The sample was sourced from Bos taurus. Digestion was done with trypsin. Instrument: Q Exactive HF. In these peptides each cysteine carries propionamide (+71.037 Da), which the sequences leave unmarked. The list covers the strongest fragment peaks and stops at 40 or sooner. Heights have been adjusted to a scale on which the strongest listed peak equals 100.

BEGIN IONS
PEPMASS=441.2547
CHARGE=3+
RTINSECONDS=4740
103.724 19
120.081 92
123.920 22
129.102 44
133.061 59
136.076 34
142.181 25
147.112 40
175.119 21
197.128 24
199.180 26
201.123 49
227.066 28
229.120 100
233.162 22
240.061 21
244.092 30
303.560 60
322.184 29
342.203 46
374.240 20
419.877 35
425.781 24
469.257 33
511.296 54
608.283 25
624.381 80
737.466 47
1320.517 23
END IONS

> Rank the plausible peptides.
DQLDIIIHNLK [99%]

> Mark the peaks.
129.102 y1-H2O
147.112 y1
227.066 b2-NH3
244.092 b2
342.203 LDI internal
374.240 y3
425.781 y7++
511.296 y4
624.381 y5
737.466 y6